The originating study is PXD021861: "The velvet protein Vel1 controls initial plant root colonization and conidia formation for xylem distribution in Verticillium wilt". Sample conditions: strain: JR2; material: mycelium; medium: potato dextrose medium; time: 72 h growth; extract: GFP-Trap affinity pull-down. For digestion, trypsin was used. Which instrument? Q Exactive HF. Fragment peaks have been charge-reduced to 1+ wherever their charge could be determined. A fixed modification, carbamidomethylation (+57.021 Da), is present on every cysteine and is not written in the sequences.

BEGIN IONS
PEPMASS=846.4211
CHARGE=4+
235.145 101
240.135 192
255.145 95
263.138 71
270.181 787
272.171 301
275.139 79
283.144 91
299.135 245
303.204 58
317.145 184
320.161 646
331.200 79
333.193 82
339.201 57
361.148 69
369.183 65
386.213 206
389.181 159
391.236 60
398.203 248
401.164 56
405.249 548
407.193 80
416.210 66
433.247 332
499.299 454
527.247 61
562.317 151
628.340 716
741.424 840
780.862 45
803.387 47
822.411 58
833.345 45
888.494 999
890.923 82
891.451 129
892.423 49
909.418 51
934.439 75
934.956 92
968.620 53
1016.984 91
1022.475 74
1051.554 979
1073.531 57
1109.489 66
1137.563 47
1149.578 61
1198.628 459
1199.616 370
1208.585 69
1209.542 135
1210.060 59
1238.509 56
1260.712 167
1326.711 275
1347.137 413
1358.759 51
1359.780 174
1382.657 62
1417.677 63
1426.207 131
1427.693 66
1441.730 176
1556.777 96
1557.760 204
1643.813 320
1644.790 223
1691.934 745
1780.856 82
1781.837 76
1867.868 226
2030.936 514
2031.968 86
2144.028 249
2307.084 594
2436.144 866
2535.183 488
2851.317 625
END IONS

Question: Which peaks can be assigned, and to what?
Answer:
272.171	y2 +PR
386.213	y3 +N
499.299	y4 +L
628.340	y5 +E
741.424	y6 +L
888.494	y7 +F
1051.554	y8 +Y
1198.628	y9 +F
1326.711	y10 +K
1441.730	y11 +D
1556.777	y12 +D
1643.813	y13 +S
822.411	y13 2+
1780.856	y14 +H
890.923	y14 2+
1867.868	y15 +S
934.439	y15 2+
2030.936	y16 +Y
2144.028	y17 +L
2307.084	y18 +Y
2436.144	y19 +E
2535.183	y20 +V
1347.137	y22 2+ +GT
1382.657	y23 2+ +A
2851.317	y24 +S
1426.207	y24 2+
270.181	b3 +LVG
433.247	b4 +Y
255.145	y2-NH3
369.183	y3-NH3
1210.060	y19-NH3 2+
1417.677	y24-NH3 2+
405.249	a4
235.145	internal-YV-CO
263.138	internal-YV
317.145	internal-SAGT
320.161	internal-VGY
407.193	internal-GYVS
527.247	internal-YLYS

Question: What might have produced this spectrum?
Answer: LVGYVSAGTVEYLYSHSDDKFYFLELNPR [99%]